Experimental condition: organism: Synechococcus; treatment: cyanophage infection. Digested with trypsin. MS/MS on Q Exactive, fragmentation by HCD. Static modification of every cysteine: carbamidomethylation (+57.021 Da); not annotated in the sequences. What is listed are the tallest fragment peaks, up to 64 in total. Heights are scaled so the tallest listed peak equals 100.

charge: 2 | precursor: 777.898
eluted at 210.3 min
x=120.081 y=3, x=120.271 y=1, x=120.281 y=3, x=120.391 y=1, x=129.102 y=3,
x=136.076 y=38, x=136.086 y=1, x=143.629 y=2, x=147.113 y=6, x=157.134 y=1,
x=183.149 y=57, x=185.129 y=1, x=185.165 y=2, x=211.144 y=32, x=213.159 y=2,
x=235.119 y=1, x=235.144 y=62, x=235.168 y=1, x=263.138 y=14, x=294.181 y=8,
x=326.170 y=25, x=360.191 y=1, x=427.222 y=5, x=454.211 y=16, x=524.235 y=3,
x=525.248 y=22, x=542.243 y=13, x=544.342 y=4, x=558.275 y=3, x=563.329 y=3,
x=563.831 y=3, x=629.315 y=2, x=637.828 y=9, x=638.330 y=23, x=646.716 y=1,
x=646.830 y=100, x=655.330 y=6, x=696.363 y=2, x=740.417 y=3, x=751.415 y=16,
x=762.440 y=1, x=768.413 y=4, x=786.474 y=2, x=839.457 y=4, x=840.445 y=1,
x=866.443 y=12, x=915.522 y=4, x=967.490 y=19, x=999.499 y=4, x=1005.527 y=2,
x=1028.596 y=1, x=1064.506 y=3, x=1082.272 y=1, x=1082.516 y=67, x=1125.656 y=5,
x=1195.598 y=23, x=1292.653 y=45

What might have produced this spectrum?
YVPLDTDLLACFK
Reliability: very high
Other candidates: none close

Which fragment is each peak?
646.83 -> y11²⁺, 1082.52 -> y9, 235.14 -> a2, 183.15 -> int(PL-CO), 1292.65 -> y11, 136.08 -> Imm-Y, 211.14 -> int(PL), 326.17 -> int(PLD), 1195.60 -> y10, 638.33 -> y5, 525.25 -> y4, 967.49 -> y8, 751.42 -> y6, 454.21 -> y3, 263.14 -> b2, 542.24 -> int(PLDTD), 866.44 -> y7, 637.83 -> y11-H2O²⁺, 294.18 -> y2, 655.33 -> int(PLDTDL), 147.11 -> y1, 120.08 -> Imm-F, 1064.51 -> y9-H2O, 129.10 -> y1-H2O, 696.36 -> y12²⁺, 185.13 -> int(LA), 360.19 -> b3, 157.13 -> int(LA-CO)

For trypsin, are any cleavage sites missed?
There are none.

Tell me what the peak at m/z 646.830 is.
The signal at m/z 646.830 corresponds to y11²⁺, namely the last 11 residues (PLDTDLLACFK), charge 2+.

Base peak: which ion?
m/z 646.830 corresponds to y11²⁺, i.e. the last 11 residues (PLDTDLLACFK), charge 2+.

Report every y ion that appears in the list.
y1, y2, y3, y4, y5, y6, y7, y8, y9, y10, y11 and y12.